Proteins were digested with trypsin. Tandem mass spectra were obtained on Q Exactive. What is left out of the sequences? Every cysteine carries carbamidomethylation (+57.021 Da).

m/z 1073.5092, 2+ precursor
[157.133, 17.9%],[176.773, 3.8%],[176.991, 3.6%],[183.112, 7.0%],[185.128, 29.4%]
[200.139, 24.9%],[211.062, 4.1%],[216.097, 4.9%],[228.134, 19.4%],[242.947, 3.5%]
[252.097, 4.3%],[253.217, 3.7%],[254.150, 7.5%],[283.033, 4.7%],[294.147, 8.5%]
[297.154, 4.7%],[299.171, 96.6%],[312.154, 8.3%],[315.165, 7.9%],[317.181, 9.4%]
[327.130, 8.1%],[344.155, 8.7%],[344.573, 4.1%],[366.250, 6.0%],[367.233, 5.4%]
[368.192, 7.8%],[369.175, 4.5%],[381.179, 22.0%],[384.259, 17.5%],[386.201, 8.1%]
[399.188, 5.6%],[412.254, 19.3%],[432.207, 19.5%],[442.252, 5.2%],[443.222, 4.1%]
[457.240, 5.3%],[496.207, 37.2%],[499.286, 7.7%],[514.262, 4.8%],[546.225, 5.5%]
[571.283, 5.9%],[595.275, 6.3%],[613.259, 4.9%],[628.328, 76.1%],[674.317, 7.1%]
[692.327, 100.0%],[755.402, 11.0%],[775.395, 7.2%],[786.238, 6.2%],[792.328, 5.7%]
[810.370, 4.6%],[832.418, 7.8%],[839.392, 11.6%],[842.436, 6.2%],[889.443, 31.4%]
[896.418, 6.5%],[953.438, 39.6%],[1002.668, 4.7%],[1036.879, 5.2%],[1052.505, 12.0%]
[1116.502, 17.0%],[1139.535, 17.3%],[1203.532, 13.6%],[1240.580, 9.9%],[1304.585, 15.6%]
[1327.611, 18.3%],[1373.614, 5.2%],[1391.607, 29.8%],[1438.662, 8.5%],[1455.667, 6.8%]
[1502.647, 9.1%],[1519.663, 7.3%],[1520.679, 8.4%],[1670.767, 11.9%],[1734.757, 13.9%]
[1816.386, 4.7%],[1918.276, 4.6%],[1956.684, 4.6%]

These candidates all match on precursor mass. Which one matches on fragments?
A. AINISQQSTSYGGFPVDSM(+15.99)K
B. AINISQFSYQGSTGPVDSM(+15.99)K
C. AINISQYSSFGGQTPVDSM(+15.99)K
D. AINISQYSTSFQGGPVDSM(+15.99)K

Candidate A. The counts of b and y ions that match are 20 for A, 11 for B, 11 for C and 11 for D.

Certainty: firm
Ion assignments: 692.33 [y6] | 299.17 [b3] | 628.33 [y6-CH4SO] | 953.44 [y9] | 496.21 [y4] | 889.44 [y9-CH4SO] | 1391.61 [y13] | 185.13 [b2] | 200.14 [internal IN-CO] | 381.18 [y3] | 432.21 [y4-CH4SO] | 228.13 [internal IN] | 412.25 [b4] | 1327.61 [y13-CH4SO] | 157.13 [a2] | 384.26 [a4] | 1139.54 [y11-CH4SO] | 1116.50 [y10] | 1304.59 [y12] | 1734.76 [y16] | 1203.53 [y11] | 1052.51 [y10-CH4SO] | 1670.77 [y16-CH4SO] | 839.39 [y7] | 755.40 [b7] | 1240.58 [y12-CH4SO] | 317.18 [y3-CH4SO] | 1502.65 [y14-NH3] | 344.16 [internal SQQ] | 294.15 [y2] | 1520.68 [y14 isotope] | 312.15 [internal PVD] | 315.17 [internal NIS] | 832.42 [y8-CH4SO] | 499.29 [b5] | 1519.66 [y14] | 775.40 [y7-CH4SO] | 674.32 [y6-H2O] | 1455.67 [y14-CH4SO] | 896.42 [y8] | 595.28 [y5] | 842.44 [b8] | 399.19 [internal PVDS] | 546.23 [internal PVDSM(+15.99)] | 457.24 [internal ISQQ] | 1373.61 [y13-H2O] | 216.10 [internal SQ] | 297.15 [internal NIS-H2O] | 443.22 [internal NISQ]